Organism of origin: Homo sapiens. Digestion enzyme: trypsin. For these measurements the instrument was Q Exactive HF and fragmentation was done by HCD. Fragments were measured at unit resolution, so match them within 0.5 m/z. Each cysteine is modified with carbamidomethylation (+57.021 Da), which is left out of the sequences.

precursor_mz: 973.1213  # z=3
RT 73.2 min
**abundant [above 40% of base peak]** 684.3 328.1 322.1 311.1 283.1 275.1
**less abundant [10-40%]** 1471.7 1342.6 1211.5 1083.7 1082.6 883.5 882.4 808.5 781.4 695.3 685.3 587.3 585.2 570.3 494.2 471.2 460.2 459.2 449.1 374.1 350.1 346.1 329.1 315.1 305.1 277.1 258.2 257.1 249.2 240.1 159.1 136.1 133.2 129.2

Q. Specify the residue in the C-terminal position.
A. Lysine (K)

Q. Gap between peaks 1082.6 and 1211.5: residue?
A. A residue mass of 129.0, that of glutamate (E), matches the observed gap of 128.9.

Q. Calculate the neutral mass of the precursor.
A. Taking the proton mass 1.00728 off the m/z and then multiplying by 3 gives 2916.342 Da.

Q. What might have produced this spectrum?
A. [Gln->pyro-Glu]-QGAACNVWYLNSVEMESLTGHQAIQK 0.99

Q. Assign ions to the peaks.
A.
| m/z | ion |
|---|---|
| 136.1 | Imm-Y |
| 159.1 | Imm-W |
| 240.1 | b3 |
| 257.1 | y2-18 |
| 258.2 | y2-17 |
| 275.1 | y2 |
| 283.1 | a4 |
| 311.1 | b4 |
| 459.2 | y4 |
| 471.2 | b5 |
| 570.3 | y5-17 |
| 585.2 | b6 |
| 587.3 | y5 |
| 684.3 | b7 |
| 685.3 | b7 13C |
| 781.4 | y7 |
| 882.4 | y8 |
| 883.5 | y8 13C |
| 1082.6 | y10 |
| 1083.7 | y10 13C |
| 1211.5 | y11 |
| 1342.6 | y12 |
| 1471.7 | y13 |

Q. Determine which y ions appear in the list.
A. y2, y4, y5, y7, y8, y10, y11, y12 and y13.

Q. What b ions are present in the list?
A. b3, b4, b5, b6 and b7.

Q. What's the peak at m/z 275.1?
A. That's y2 at m/z 275.1, in other words the last 2 residues (QK), charge 1+.

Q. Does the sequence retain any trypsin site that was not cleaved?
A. Missed sites: 0.